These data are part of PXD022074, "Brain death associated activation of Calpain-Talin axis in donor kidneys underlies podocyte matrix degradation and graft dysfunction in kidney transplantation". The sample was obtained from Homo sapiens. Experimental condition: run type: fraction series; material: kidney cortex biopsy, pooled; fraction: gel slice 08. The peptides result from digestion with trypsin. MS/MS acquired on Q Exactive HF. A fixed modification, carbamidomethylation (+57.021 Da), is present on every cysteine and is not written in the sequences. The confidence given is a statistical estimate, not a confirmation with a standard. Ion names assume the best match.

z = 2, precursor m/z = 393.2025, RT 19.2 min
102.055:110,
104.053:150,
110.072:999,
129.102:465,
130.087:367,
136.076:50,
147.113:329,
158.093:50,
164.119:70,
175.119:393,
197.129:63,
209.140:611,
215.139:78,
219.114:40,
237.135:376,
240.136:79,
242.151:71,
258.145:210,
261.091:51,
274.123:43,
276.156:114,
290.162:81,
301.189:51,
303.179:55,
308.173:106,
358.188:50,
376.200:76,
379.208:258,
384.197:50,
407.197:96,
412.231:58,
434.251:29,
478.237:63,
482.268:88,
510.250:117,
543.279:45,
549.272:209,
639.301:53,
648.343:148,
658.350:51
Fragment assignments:
110.072 → immonium H
209.140 → a2
129.102 → y1-H2O
237.135 → b2
130.087 → y1-NH3
147.113 → y1
379.208 → b4
258.145 → y2-H2O
549.272 → y5
104.053 → immonium M
648.343 → y6
510.250 → b5
276.156 → y2
102.055 → immonium E
308.173 → b3
407.197 → y3
290.162 → b3-H2O
242.151 → internal-VAA
478.237 → y4
261.091 → internal-ME
384.197 → precursor-H2O^2
274.123 → internal-AAM
ID: HVAAMEK [99%]
Formula: C33H56N10O10S
Monoisotopic mass: 784.3902 Da
Precursor mass error: +0.4 ppm
Backbone bonds with an ion: 6 of 6
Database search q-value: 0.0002
Observed mass: 784.390 Da
Residues the ladder does not order: none